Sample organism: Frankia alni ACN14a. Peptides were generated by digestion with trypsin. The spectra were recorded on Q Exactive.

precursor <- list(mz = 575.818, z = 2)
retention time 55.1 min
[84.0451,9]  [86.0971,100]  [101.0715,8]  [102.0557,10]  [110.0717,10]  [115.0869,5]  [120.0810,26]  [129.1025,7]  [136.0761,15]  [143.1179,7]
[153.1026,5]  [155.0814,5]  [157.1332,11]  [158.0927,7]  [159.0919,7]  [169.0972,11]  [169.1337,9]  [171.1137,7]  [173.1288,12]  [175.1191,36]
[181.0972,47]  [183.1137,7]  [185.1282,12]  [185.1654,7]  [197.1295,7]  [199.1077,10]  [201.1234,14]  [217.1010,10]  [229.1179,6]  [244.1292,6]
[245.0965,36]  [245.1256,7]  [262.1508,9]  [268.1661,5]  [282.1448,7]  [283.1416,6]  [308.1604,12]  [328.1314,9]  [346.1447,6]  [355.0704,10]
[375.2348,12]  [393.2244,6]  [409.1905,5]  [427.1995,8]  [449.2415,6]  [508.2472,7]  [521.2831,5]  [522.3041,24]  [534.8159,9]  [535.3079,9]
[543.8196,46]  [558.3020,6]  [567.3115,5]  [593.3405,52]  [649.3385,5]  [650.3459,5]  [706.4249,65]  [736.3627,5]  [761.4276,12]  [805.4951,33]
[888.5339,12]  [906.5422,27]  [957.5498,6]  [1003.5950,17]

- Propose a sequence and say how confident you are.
  M[+15.9949]PTVLAFLSR
ID confidence: almost certain, 99%
Other possibilities: nothing close

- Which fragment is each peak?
  86.0971	imm(L/I)
120.0810	imm(F)
157.1332	int. LA-CO
158.0927	y1-NH3
171.1137	int. PT-CO
173.1288	int. TV-CO
175.1191	y1
181.0972	b2-CH4SO
183.1137	int. TV-H2O
185.1282	int. LA
199.1077	int. PT
201.1234	int. TV
217.1010	a2
245.0965	b2
245.1256	y2-NH3
262.1508	y2
282.1448	b3-CH4SO
328.1314	b3-H2O
346.1447	b3
375.2348	y3
427.1995	b4-H2O
522.3041	y4
543.8196	precursor-CH4SO++
558.3020	b5
567.3115	precursor-NH3++
593.3405	y5
706.4249	y6
805.4951	y7
888.5339	y8-H2O
906.5422	y8
1003.5950	y9

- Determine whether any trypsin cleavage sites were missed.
  No site was missed.

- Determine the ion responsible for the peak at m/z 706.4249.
  m/z 706.4249 is labelled y6, which refers to the last 6 residues (LAFLSR), charge 1+.

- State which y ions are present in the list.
  y1, y2, y3, y4, y5, y6, y7, y8 and y9.

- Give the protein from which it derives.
  BD-FAE-like domain-containing protein (FRAAL4242, Q0RHY9), residues 334 to 343.